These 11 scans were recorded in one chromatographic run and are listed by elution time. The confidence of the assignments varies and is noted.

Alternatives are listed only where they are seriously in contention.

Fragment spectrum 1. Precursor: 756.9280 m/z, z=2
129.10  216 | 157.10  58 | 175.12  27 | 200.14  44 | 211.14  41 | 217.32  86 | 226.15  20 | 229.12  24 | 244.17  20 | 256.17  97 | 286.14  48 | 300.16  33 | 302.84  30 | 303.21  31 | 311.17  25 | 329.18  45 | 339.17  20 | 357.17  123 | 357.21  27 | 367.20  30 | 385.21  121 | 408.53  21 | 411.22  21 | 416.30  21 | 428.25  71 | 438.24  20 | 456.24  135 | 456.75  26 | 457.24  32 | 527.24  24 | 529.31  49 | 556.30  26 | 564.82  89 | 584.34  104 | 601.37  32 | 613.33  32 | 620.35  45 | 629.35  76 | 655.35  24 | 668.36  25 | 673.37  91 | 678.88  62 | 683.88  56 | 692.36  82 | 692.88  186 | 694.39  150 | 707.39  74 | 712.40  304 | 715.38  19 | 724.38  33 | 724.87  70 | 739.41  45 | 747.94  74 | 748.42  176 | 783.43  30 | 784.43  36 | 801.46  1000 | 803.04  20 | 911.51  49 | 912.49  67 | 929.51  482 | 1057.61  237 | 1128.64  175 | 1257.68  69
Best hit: not identified

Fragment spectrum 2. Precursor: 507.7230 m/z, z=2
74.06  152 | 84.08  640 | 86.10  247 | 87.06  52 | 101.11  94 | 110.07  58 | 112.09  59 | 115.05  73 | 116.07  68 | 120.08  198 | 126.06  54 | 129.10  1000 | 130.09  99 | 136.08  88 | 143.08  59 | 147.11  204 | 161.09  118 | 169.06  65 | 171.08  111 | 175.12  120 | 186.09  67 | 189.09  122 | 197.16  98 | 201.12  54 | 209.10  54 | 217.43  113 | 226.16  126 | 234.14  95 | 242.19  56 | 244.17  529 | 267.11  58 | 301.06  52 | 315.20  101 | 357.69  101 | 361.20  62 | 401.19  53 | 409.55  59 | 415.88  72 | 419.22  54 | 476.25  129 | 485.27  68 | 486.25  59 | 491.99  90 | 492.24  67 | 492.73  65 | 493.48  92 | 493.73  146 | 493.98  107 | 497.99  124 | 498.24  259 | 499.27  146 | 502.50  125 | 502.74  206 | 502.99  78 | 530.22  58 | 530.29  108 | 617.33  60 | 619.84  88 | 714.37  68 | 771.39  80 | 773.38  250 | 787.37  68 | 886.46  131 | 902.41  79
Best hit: no reliable match

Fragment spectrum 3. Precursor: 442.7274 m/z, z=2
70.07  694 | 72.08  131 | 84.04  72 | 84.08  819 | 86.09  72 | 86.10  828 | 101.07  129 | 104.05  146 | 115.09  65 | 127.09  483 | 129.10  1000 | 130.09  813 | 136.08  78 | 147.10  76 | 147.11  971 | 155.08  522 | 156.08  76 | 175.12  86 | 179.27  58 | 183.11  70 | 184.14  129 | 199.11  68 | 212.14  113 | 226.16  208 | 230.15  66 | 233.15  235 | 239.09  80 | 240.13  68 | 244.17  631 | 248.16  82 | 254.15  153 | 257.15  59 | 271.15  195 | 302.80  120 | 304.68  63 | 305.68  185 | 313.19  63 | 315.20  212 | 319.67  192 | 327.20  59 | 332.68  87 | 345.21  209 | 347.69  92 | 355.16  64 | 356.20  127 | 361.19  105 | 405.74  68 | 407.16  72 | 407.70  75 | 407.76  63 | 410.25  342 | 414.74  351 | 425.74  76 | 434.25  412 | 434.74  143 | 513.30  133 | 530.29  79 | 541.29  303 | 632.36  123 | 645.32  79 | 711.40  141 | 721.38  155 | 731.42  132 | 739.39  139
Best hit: unknown

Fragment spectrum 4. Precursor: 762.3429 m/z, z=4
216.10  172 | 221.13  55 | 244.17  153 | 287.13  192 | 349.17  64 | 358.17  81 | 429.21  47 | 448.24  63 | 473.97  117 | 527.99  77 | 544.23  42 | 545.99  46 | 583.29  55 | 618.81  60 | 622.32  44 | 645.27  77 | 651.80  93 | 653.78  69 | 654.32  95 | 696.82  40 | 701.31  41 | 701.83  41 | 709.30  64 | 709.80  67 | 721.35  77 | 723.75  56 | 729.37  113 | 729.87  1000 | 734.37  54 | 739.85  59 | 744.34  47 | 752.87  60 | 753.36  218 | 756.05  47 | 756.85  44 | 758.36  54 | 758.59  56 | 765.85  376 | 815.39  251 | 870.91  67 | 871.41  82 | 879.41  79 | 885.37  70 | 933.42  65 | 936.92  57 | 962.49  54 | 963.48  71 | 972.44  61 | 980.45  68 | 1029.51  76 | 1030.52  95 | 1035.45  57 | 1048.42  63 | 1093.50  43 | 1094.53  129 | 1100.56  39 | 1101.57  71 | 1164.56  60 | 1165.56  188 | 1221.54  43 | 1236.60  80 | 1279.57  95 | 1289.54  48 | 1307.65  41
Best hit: FTHAKEEEDSDQVEVPRDQENDVSDK 90%
Precursor error: -0.3 ppm
Bond coverage: 10 of 25
Protein: G patch domain-containing protein 1 (Gpatch1, Q9DBM1)
Residues the ladder does not order: F1-T2, H3-E8, E14-V15, P16-D22, S24-K26
Ions assigned:
216.10  172 n/a | 221.13  55 a2 | 244.17  153 n/a | 287.13  192 n/a | 349.17  64 y3 | 358.17  81 n/a | 429.21  47 n/a | 448.24  63 y4 | 473.97  117 n/a | 527.99  77 n/a | 544.23  42 b9^2+ | 545.99  46 n/a | 583.29  55 n/a | 618.81  60 n/a | 622.32  44 n/a | 645.27  77 b11^2+ | 651.80  93 y11^2+ | 653.78  69 n/a | 654.32  95 n/a | 696.82  40 n/a | 701.31  41 n/a | 701.83  41 n/a | 709.30  64 b12^2+ | 709.80  67 b12^2+ isotope | 721.35  77 n/a | 723.75  56 n/a | 729.37  113 n/a | 729.87  1000 n/a | 734.37  54 n/a | 739.85  59 n/a | 744.34  47 n/a | 752.87  60 n/a | 753.36  218 n/a | 756.05  47 n/a | 756.85  44 y13-H2O^2+ | 758.36  54 n/a | 758.59  56 n/a | 765.85  376 y13^2+ | 815.39  251 y14^2+ | 870.91  67 y15-NH3^2+ | 871.41  82 y15-NH3^2+ isotope | 879.41  79 y15^2+ | 885.37  70 n/a | 933.42  65 y24^3+ | 936.92  57 y16^2+ | 962.49  54 n/a | 963.48  71 n/a | 972.44  61 b8 | 980.45  68 y17^2+ | 1029.51  76 n/a | 1030.52  95 n/a | 1035.45  57 n/a | 1048.42  63 n/a | 1093.50  43 n/a | 1094.53  129 n/a | 1100.56  39 n/a | 1101.57  71 n/a | 1164.56  60 n/a | 1165.56  188 n/a | 1221.54  43 n/a | 1236.60  80 n/a | 1279.57  95 n/a | 1289.54  48 b11 | 1307.65  41 n/a
Further peaks fit a co-eluting peptide: TNAAAMNM(ox)GRPFPK (2+), giving b2 216.10 | y2 244.17 | b3 287.13 | b4 358.17 | b5 429.21 | y8 962.49 | y10 1164.56

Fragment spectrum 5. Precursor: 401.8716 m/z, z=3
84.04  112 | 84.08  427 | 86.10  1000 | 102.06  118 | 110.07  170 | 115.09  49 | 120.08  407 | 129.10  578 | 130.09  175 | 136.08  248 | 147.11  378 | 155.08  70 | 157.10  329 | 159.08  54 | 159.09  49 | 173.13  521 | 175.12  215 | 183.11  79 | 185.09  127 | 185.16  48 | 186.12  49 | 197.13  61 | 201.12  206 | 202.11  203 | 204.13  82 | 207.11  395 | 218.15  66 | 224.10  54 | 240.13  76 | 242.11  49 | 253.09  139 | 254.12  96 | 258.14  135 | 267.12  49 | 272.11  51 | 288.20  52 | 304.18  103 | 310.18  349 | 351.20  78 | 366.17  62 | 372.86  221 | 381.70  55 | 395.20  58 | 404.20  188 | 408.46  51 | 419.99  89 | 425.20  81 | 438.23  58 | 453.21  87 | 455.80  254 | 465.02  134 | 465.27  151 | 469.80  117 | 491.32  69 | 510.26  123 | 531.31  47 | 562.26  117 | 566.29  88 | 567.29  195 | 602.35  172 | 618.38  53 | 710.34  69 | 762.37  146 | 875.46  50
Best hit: SPGSLSLHDYK 99%
Precursor error: -0.2 ppm
Bond coverage: 9 of 10
Protein: Transcription factor JunB (Junb, P09450)
Residues the ladder does not order: S6-L7
Ions assigned:
84.04  112 n/a | 84.08  427 imm(K-NH3) | 86.10  1000 imm(L/I) | 102.06  118 n/a | 110.07  170 imm(H) | 115.09  49 n/a | 120.08  407 n/a | 129.10  578 y1-H2O | 130.09  175 y1-NH3 | 136.08  248 imm(Y) | 147.11  378 y1 | 155.08  70 n/a | 157.10  329 a2 | 159.08  54 n/a | 159.09  49 n/a | 173.13  521 n/a | 175.12  215 n/a | 183.11  79 n/a | 185.09  127 b2 | 185.16  48 n/a | 186.12  49 n/a | 197.13  61 n/a | 201.12  206 n/a | 202.11  203 n/a | 204.13  82 n/a | 207.11  395 n/a | 218.15  66 n/a | 224.10  54 b3-H2O | 240.13  76 internal GSL-H2O | 242.11  49 b3 | 253.09  139 n/a | 254.12  96 n/a | 258.14  135 internal GSL | 267.12  49 n/a | 272.11  51 n/a | 288.20  52 n/a | 304.18  103 n/a | 310.18  349 y2 | 351.20  78 n/a | 366.17  62 n/a | 372.86  221 y10^3+ | 381.70  55 y6^2+ | 395.20  58 n/a | 404.20  188 n/a | 408.46  51 n/a | 419.99  89 n/a | 425.20  81 y3 | 438.23  58 y7^2+ | 453.21  87 internal SLHD | 455.80  254 n/a | 465.02  134 n/a | 465.27  151 n/a | 469.80  117 n/a | 491.32  69 n/a | 510.26  123 y9^2+ | 531.31  47 n/a | 562.26  117 y4 | 566.29  88 n/a | 567.29  195 n/a | 602.35  172 n/a | 618.38  53 n/a | 710.34  69 n/a | 762.37  146 y6 | 875.46  50 y7

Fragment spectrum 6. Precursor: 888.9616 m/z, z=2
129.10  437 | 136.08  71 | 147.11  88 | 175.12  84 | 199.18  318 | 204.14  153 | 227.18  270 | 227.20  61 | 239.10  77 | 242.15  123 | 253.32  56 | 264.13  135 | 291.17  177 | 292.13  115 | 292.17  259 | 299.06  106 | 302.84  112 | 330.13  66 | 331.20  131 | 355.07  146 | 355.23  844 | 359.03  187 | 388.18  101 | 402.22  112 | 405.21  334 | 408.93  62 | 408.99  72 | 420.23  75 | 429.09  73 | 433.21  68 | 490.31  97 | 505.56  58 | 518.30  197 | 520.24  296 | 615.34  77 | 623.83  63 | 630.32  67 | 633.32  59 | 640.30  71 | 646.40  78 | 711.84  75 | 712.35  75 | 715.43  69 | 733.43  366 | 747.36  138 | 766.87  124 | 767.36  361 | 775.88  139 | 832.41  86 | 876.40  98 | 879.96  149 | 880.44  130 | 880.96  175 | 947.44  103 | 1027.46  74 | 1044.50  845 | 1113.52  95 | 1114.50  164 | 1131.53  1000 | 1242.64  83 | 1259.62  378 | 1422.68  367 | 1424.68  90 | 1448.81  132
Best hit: LLQYKSPAENIDNSGK 99%
Precursor error: +1.8 ppm
Bond coverage: 15 of 15
Protein: Ankycorbin (Rai14, Q9EP71)
Residues the ladder does not order: none
Ions assigned:
129.10  437 y1-H2O | 136.08  71 imm(Y) | 147.11  88 y1 | 175.12  84 n/a | 199.18  318 a2 | 204.14  153 y2 | 227.18  270 b2 | 227.20  61 n/a | 239.10  77 n/a | 242.15  123 internal LQ | 253.32  56 n/a | 264.13  135 internal QY-CO | 291.17  177 y3 | 292.13  115 internal QY | 292.17  259 internal YK | 299.06  106 n/a | 302.84  112 n/a | 330.13  66 n/a | 331.20  131 n/a | 355.07  146 n/a | 355.23  844 b3 | 359.03  187 n/a | 388.18  101 y4-NH3 | 402.22  112 n/a | 405.21  334 y4 | 408.93  62 n/a | 408.99  72 n/a | 420.23  75 internal QYK | 429.09  73 n/a | 433.21  68 n/a | 490.31  97 n/a | 505.56  58 n/a | 518.30  197 b4 | 520.24  296 y5 | 615.34  77 n/a | 623.83  63 n/a | 630.32  67 y12^2+ | 633.32  59 y6 | 640.30  71 n/a | 646.40  78 b5 | 711.84  75 y13^2+ | 712.35  75 n/a | 715.43  69 n/a | 733.43  366 b6 | 747.36  138 y7 | 766.87  124 y14-H2O^2+ | 767.36  361 y14-NH3^2+ | 775.88  139 y14^2+ | 832.41  86 y15^2+ | 876.40  98 y8 | 879.96  149 p-H2O^2+ | 880.44  130 p-NH3^2+ | 880.96  175 n/a | 947.44  103 y9 | 1027.46  74 y10-NH3 | 1044.50  845 y10 | 1113.52  95 y11-H2O | 1114.50  164 y11-NH3 | 1131.53  1000 y11 | 1242.64  83 n/a | 1259.62  378 y12 | 1422.68  367 y13 | 1424.68  90 n/a | 1448.81  132 n/a

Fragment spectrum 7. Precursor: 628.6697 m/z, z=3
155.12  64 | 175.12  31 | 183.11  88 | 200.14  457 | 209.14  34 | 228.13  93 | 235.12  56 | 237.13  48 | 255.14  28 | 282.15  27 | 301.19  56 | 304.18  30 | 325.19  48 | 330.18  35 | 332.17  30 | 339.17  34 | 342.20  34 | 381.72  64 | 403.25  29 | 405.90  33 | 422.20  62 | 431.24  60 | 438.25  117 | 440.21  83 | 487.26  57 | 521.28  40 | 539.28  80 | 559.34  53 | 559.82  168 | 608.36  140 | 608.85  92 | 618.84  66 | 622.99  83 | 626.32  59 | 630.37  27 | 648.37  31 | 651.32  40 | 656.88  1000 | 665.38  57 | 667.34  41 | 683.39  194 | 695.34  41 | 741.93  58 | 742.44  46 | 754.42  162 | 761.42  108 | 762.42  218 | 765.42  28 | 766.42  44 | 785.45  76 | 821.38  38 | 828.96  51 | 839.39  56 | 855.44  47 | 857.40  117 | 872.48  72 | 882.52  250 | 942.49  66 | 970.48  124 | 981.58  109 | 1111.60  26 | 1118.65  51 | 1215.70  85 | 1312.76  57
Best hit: unassigned
Several fragments fit a peptide of similar m/z: NLPPSGTVSSSGIPPHVKAPVSQPR (4+), giving y1 175.12 | b2 228.13 | b3 325.19 | y4 487.26 | b7 667.34 | y6 683.39 | y7 754.42 | y8 882.52 | y9 981.58 | y10 1118.65 | y11 1215.70 | y12 1312.76

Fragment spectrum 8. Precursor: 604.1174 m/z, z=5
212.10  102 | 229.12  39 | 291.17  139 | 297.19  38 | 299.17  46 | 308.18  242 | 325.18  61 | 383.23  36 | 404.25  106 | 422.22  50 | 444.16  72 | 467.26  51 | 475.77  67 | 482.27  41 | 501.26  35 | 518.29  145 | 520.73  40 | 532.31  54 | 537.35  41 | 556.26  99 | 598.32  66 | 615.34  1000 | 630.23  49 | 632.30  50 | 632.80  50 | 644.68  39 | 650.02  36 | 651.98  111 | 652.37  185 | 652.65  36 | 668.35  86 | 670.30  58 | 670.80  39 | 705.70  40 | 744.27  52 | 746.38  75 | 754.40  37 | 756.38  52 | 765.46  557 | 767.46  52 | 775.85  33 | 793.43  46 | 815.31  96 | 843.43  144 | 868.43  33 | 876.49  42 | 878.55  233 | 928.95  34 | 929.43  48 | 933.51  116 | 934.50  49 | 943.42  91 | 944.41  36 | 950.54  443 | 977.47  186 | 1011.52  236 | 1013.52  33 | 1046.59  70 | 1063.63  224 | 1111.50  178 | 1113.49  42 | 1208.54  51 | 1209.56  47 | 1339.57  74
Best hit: no peptide assigned

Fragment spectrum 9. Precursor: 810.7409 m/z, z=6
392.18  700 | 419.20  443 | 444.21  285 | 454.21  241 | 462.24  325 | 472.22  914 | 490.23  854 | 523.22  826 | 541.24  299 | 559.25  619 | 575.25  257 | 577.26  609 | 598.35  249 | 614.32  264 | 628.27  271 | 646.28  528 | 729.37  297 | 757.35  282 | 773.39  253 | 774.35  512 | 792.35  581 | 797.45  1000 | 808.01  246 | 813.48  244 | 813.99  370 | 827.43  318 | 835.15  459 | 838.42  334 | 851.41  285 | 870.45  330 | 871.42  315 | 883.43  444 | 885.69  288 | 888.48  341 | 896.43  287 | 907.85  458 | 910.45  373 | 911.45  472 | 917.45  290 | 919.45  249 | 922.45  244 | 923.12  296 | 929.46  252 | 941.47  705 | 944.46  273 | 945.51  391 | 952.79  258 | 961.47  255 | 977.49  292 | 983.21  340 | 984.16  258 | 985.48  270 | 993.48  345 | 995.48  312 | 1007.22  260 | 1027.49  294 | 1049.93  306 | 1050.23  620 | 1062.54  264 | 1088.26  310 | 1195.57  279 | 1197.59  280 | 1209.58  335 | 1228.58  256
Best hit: unassigned

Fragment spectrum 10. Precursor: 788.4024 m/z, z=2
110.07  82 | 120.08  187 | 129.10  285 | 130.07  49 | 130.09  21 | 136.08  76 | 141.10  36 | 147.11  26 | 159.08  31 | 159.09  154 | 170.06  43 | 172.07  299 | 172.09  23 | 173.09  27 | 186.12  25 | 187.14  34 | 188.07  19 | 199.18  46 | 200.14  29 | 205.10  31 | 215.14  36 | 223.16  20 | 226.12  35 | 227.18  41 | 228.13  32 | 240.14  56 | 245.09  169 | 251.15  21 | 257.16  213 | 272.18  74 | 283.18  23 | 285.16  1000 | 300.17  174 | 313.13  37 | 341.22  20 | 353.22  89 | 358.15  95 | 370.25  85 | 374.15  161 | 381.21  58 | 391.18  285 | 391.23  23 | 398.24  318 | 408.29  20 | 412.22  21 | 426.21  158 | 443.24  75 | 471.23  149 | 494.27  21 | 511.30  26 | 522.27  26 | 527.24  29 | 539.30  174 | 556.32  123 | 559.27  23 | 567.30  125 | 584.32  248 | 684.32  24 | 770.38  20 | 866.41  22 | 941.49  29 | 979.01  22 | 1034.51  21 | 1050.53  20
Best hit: no reliable match

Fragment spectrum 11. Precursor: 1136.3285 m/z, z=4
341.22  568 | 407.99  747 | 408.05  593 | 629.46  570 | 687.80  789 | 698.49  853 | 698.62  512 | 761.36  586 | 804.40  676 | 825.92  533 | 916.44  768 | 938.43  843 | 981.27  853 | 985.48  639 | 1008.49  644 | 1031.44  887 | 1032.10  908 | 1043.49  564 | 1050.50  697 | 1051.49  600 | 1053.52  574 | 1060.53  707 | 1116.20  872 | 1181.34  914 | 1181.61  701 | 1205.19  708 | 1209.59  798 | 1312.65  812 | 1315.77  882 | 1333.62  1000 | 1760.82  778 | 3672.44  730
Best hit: unassigned

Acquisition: Origin (species): Mus musculus. Proteins were cut into peptides with trypsin. Fragmentation by HCD; spectra measured on Q Exactive HF-X.